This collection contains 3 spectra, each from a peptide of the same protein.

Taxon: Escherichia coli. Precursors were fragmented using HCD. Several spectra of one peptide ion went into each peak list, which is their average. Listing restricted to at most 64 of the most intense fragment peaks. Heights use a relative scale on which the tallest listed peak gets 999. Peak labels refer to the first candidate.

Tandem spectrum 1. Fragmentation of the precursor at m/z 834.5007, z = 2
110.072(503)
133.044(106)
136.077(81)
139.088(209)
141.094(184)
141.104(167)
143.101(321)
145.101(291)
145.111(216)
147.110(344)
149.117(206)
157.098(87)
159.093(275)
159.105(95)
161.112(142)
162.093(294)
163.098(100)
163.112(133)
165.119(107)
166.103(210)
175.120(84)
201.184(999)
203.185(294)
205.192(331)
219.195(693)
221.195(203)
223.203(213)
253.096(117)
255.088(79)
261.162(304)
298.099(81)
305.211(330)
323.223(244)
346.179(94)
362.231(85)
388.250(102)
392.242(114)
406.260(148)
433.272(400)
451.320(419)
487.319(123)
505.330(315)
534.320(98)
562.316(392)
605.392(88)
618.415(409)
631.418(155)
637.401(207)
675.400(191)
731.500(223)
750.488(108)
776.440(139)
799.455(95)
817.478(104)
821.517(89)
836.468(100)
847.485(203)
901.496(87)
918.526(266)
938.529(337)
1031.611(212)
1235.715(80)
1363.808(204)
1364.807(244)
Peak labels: y1 = 451.320; b1 = 433.272; b2 = 562.316; whole tag = 305.211; imm. W = 159.093; b6 = 918.526; b7 = 1031.611; y2 = 637.401; b5 = 847.485; b3 = 675.400; b4 = 776.440; y3 = 750.488; a2 = 534.320; y4 = 821.517; b6-NH3 = 901.496; y8 = 1235.715
Top hit: (itraq8)-QEITAALWK(itraq8)
Confidence: 0.99

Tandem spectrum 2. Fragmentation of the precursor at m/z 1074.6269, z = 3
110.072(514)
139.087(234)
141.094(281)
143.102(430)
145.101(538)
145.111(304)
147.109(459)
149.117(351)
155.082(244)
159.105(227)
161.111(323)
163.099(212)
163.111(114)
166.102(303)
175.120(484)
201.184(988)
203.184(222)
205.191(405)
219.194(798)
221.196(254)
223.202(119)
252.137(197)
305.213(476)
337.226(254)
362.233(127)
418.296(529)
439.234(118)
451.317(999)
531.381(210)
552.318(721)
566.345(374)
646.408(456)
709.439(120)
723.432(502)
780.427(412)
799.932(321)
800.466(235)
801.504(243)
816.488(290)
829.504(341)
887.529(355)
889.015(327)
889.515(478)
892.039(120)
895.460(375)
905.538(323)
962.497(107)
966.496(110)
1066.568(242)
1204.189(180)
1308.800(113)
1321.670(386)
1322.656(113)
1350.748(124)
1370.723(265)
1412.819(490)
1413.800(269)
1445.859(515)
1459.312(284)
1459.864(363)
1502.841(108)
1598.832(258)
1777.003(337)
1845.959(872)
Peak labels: y1 = 451.317; b1 = 418.296; b7 = 1445.859; imm. H = 110.072; b7^2 = 723.432; y14^2 13C = 889.515; whole tag = 305.213; b3 = 646.408; y2 = 566.345; y5 = 887.529; y14 = 1777.003; y14^2 = 889.015; b11^2 = 905.538; y4 = 816.488; b9^2 = 800.466; b2 = 531.381; internal-PGP = 252.137; b6 = 1308.800
Top hit: (itraq8)-LIDK(itraq8)TEHPGPLPETVVAHLDK(itraq8)
Confidence: 0.99

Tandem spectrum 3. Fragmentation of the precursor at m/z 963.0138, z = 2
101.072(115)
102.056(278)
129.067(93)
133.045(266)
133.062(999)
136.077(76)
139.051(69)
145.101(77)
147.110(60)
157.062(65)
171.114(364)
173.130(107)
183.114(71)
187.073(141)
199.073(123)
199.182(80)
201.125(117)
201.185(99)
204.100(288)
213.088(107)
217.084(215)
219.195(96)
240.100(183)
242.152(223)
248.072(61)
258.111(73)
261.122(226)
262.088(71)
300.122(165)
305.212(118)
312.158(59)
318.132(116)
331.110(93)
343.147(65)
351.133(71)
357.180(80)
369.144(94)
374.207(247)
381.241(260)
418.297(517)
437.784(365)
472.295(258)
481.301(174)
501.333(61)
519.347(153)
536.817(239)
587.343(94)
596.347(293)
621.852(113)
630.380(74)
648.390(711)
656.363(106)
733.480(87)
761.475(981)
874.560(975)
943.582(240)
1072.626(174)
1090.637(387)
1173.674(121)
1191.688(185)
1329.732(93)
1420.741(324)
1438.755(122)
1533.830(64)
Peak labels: y1 = 133.062; b4 = 761.475; b5 = 874.560; b3 = 648.390; b1 = 418.297; b7 = 1090.637; internal-IG = 171.114; b10-H2O = 1420.741; y2 = 204.100; imm. E = 102.056; imm. C(cam) = 133.045; y4 = 374.207; b6-H2O = 943.582; y3 = 261.122; internal-IGA = 242.152; internal-SE = 217.084; b8 = 1191.688; b7-H2O = 1072.626; internal-SET-H2O = 300.122; b2 = 519.347; y2-NH3 = 187.073; internal-SE-H2O = 199.073; b10 = 1438.755; b8-H2O = 1173.674; whole tag = 305.212; internal-LS = 201.125; internal-SET = 318.132; internal-GA-CO = 101.072; internal-LS-CO = 173.130; internal-GA = 129.067; a4 = 733.480; y4-NH3 = 357.180; b3-H2O = 630.380; internal-LS-H2O = 183.114; internal-TC(cam) = 262.088; b11-H2O = 1533.830; internal-C(cam)S = 248.072; b2-H2O = 501.333
Top hit: (itraq8)-LTEILSETC(cam)SIIGAN
Confidence: 0.99

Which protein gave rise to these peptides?
S-adenosylmethionine decarboxylase proenzyme (speD, P0A7F6).

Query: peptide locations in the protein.
LTEILSETCSIIGAN (48-62), LIDKTEHPGPLPETVVAHLDK (91-111), QEITAALWK (242-250).

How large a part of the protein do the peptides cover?
45 of its 264 residues (17%).